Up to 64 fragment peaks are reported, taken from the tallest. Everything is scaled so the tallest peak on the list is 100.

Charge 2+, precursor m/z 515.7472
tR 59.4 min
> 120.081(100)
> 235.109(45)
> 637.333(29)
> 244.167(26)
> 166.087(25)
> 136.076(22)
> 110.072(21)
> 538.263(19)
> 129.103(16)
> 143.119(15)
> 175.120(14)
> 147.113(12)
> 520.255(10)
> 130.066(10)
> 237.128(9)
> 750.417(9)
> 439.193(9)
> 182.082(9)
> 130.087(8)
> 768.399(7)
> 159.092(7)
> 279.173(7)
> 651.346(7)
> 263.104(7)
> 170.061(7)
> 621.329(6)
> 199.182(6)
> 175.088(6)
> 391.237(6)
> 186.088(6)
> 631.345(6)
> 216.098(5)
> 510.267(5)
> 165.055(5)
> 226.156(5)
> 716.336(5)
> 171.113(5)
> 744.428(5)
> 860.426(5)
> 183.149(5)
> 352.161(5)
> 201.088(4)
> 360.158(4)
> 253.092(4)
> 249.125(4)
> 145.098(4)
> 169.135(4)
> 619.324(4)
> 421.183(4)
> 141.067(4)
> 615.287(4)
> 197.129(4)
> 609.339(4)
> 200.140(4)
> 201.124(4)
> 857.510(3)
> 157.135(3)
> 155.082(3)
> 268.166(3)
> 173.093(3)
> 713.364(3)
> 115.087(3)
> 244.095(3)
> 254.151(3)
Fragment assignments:
mz,ion
120.081,immonium F
129.103,y1-H2O
130.087,y1-NH3
147.113,y1
226.156,y2-H2O
235.109,a2
244.167,y2
263.104,b2
391.237,y3
621.329,y5
768.399,y6
Best match: DFFTEFPK - probable
Modified residues: none | Chemical formula: C51H67N9O14 | Error: -0.9 ppm | Explained intensity: 38% | Cleavages seen: 5 of 7 | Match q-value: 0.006 | Neutral mass: 1029.480 Da | Residues whose order the peaks leave open: D1-F2, T4-E5
Likely also present: VHDSVVLIF, charge 2, m/z 514.79; its peaks: y1 166.087, y2 279.173, b3 352.161, b4 439.193, b5 538.263, b6 637.333, b7 750.417

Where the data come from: Digest: trypsin. Fragmentation = HCD.